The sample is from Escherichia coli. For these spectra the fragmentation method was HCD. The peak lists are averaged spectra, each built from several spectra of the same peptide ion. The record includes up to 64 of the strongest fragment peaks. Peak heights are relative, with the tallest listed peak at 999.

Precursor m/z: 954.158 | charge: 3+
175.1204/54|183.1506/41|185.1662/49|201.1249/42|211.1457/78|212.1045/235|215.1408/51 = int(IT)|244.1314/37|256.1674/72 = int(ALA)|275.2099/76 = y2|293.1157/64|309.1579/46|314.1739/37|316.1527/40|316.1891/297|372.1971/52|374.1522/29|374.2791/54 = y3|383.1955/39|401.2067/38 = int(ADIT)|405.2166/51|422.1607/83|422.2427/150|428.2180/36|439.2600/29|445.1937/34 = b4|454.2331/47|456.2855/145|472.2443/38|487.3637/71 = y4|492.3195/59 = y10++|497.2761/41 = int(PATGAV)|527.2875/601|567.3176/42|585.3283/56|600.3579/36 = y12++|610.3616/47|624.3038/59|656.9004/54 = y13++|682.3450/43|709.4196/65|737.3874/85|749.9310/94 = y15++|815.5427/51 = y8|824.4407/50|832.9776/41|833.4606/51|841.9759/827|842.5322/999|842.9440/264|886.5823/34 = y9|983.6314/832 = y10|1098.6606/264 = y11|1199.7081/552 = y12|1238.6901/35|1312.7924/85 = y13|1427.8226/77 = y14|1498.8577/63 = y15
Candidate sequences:
- SEEVAM(+15.99)ESNGKALADITDPATGAVIVKK (fairly high, 90%)
Formula: C121H206N32O45S
Monoisotopic mass: 2859.4536 Da
Cleavages seen: 12 of 27
Protein match: Formate dehydrogenase-O major subunit (fdoG, P32176)